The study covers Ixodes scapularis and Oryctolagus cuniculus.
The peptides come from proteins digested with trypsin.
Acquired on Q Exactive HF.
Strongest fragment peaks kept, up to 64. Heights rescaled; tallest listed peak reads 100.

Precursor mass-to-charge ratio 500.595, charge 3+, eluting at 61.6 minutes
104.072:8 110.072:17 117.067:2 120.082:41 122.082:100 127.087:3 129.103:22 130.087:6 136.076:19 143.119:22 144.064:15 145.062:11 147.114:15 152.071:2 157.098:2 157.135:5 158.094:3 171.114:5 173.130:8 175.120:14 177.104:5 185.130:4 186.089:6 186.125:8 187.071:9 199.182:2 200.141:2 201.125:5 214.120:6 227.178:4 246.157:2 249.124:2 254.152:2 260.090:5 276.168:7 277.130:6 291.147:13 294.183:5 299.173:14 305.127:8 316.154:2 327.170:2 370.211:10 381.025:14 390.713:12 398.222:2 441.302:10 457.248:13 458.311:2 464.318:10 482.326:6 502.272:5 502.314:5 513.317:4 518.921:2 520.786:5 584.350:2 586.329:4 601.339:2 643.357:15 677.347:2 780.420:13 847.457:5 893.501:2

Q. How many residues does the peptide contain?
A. Peptide length = 15 residues.

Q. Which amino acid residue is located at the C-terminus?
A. R, that is, arginine.

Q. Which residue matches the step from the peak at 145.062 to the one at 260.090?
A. The interval measures 115.028 and matches aspartate (D), residue mass 115.027.

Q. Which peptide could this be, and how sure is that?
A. SGDTVFIHGAAATPR
Assignment confidence: very strong, 99%

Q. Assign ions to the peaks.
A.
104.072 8 ?
110.072 17 immonium H
117.067 2 a2
120.082 41 immonium F
122.082 100 ?
127.087 3 ?
129.103 22 ?
130.087 6 ?
136.076 19 ?
143.119 22 ?
144.064 15 ?
145.062 11 b2
147.114 15 ?
152.071 2 ?
157.098 2 ?
157.135 5 ?
158.094 3 y1-NH3
171.114 5 ?
173.130 8 ?
175.120 14 y1
177.104 5 ?
185.130 4 ?
186.089 6 ?
186.125 8 ?
187.071 9 ?
199.182 2 ?
200.141 2 ?
201.125 5 ?
214.120 6 y4-NH3 2+
227.178 4 ?
246.157 2 ?
249.124 2 ?
254.152 2 ?
260.090 5 b3
276.168 7 ?
277.130 6 ?
291.147 13 ?
294.183 5 ?
299.173 14 ?
305.127 8 ?
316.154 2 int DTV
327.170 2 ?
370.211 10 ?
381.025 14 ?
390.713 12 y8 2+
398.222 2 int FIH
441.302 10 ?
457.248 13 ?
458.311 2 ?
464.318 10 ?
482.326 6 ?
502.272 5 ?
502.314 5 ?
513.317 4 ?
518.921 2 ?
520.786 5 y10 2+
584.350 2 ?
586.329 4 y6
601.339 2 ?
643.357 15 y7
677.347 2 ?
780.420 13 y8
847.457 5 ?
893.501 2 y9

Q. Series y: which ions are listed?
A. y1, y6, y7, y8, y9 and y10.